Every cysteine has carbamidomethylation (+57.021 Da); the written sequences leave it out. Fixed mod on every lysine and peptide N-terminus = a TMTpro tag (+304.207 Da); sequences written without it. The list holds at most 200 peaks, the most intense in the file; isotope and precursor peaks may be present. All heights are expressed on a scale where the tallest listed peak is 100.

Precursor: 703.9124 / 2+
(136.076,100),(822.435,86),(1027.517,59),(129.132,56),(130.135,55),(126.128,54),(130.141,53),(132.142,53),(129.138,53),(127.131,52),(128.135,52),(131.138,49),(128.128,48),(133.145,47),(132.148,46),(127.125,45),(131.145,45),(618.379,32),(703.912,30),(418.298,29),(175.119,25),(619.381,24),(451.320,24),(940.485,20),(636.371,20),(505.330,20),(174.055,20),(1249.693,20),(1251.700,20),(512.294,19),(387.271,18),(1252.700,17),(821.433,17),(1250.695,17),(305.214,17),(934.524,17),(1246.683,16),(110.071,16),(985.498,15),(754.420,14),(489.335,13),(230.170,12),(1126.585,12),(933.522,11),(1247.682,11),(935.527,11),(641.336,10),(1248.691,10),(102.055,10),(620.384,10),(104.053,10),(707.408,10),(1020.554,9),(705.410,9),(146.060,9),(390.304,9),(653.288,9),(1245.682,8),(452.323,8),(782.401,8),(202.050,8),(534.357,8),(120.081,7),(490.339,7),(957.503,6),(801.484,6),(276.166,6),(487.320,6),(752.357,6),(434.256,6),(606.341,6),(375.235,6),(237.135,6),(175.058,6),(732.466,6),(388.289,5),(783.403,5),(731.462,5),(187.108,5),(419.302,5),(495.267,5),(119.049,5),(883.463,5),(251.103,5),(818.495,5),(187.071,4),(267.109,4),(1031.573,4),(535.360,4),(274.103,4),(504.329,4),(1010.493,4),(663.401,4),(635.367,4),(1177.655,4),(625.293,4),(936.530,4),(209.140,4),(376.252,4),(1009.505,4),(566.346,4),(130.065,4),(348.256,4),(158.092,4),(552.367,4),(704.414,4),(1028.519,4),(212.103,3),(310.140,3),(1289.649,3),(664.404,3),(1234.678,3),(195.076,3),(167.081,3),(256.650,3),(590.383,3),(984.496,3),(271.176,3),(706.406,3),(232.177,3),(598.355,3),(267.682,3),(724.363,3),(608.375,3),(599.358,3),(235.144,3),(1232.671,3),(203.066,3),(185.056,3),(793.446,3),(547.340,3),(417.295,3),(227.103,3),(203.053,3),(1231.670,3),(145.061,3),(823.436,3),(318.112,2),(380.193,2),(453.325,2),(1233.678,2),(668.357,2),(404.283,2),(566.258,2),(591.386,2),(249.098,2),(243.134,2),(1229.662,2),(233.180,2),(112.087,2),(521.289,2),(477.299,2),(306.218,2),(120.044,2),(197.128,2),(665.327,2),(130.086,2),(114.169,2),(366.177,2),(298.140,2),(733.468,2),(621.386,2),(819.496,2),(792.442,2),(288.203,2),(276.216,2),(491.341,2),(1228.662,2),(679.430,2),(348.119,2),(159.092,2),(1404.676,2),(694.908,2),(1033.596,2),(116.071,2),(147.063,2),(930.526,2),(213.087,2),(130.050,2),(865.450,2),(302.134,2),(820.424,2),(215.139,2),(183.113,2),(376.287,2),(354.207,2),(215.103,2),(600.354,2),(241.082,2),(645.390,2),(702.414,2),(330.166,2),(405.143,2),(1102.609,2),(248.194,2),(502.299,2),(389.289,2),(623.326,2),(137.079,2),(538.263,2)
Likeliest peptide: ATEVLSDVLR [0.90]
Modified residues: only the fixed ones
Chemical formula: C55[13C]7H108N14[15N]2O20
Precursor mass error: +0.1 ppm
Explained intensity: 42%
Bonds covered: 8 of 9
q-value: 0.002
Taxon: Mus musculus
Neutral mass: 1405.810 Da
Annotation:
m/z 102.055: immonium E
m/z 112.087: immonium R-NH3
m/z 126.128: reporter ion
m/z 127.125: reporter ion
m/z 127.131: reporter ion
m/z 128.128: reporter ion
m/z 128.135: reporter ion
m/z 129.132: reporter ion
m/z 129.138: reporter ion
m/z 130.135: reporter ion
m/z 130.141: reporter ion
m/z 131.138: reporter ion
m/z 131.145: reporter ion
m/z 132.142: reporter ion
m/z 132.148: reporter ion
m/z 133.145: reporter ion
m/z 158.092: y(1)-NH3+
m/z 175.119: y(1)+
m/z 271.176: y(2)-NH3+
m/z 288.203: y(2)+
m/z 305.214: whole tag
m/z 306.218: whole tag 13C
m/z 348.256: a(1)+
m/z 376.252: b(1)+
m/z 387.271: y(3)+
m/z 477.299: b(2)+
m/z 502.299: y(4)+
m/z 606.341: b(3)+
m/z 694.908: parent-H2O++
m/z 703.912: parent++
m/z 704.414: parent++ 13C
m/z 801.484: y(7)+
m/z 818.495: b(5)+
m/z 819.496: b(5)+ 13C
m/z 930.526: y(8)+
m/z 1020.554: b(7)+
m/z 1031.573: y(9)+

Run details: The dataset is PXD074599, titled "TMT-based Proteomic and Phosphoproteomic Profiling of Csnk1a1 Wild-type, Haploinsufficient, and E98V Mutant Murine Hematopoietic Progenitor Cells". organism=Mus musculus. Conditions of this sample: material: hematopoietic progenitor cells; extract: total proteome; mixed genotypes: Csnk1a1 wild type, heterozygous floxed, haploinsufficient, E98V mutant; fraction: 28. Proteins were proteolysed with trypsin. Run on Orbitrap Exploris 480, fragmented with HCD.